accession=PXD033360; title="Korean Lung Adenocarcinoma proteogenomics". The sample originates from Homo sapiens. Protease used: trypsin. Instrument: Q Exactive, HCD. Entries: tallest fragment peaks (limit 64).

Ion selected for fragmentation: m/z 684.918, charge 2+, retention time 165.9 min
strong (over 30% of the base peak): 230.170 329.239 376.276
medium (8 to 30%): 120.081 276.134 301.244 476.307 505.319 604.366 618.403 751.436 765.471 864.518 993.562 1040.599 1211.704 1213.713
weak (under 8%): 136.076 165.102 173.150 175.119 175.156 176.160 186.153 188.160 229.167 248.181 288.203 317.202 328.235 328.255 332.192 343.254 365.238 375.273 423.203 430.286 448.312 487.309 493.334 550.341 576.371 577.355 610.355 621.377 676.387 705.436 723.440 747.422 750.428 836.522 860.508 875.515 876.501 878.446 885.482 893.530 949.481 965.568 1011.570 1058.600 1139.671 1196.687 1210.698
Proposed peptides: {"(tmt)-VFQFLEK(tmt)": 0.70, "(tmt)-VFQFIEK(tmt)": 0.30}
Peak labels for the leading candidate: 230.170 -> intact tag | 329.239 -> b1 | 376.276 -> y1 | 301.244 -> a1 | 604.366 -> b3 | 505.319 -> y2 | 476.307 -> b2 | 1040.599 -> y6 | 618.403 -> y3 | 765.471 -> y4 | 751.436 -> b4 | 864.518 -> b5 | 276.134 -> internal-FQ | 993.562 -> b6 | 120.081 -> imm(F) | 893.530 -> y5 | 576.371 -> a3 | 723.440 -> a4 | 876.501 -> y5-NH3 | 423.203 -> internal-FQF | 448.312 -> a2 | 836.522 -> a5 | 487.309 -> y2-H2O | 875.515 -> y5-H2O | 965.568 -> a6